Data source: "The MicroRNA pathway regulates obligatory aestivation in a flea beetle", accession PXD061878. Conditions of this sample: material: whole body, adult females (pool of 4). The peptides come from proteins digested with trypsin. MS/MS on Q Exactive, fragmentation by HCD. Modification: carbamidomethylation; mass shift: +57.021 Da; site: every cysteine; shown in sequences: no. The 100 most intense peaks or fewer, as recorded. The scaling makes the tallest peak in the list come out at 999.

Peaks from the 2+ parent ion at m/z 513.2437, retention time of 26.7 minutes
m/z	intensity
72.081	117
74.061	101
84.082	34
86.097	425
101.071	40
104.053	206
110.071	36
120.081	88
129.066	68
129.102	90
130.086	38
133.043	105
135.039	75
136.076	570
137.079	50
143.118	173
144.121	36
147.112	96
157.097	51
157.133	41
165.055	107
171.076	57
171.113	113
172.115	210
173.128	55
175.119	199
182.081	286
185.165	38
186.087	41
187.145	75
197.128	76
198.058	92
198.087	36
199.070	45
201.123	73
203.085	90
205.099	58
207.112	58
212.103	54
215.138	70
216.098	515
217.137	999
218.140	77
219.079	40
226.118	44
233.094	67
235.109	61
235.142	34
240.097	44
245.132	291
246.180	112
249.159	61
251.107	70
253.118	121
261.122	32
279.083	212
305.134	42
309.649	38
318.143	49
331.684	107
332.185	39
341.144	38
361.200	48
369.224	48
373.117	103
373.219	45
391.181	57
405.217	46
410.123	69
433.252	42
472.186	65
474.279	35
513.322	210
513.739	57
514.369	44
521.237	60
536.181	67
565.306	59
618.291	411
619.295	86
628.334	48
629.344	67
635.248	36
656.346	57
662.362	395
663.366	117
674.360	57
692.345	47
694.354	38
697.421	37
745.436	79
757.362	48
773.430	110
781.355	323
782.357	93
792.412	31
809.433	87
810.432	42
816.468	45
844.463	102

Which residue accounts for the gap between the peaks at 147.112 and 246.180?
Measured gap 99.068 versus residue mass 99.068: a match to valine (V).

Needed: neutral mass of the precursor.
1024.473 Da, found by subtracting 1.00728 from the m/z and multiplying the difference by 2.

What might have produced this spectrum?
MIYPCDVK - 95%

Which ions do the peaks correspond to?
217.137 a2
136.076 imm(Y)
86.097 imm(L/I)
618.291 y5
781.355 y6
245.132 b2
104.053 imm(M)
72.081 imm(V)
246.180 y2
133.043 imm(C(cam))
373.117 PCD internal
147.112 y1
782.357 y6 13C
129.102 y1-H2O
619.295 y5 13C
218.140 a2 13C
536.181 YPCD internal
472.186 PCDV internal
521.237 y4
391.181 y6²⁺
137.079 imm(Y) 13C
130.086 y1-NH3
309.649 y5²⁺
84.082 imm(K-NH3)
261.122 y4²⁺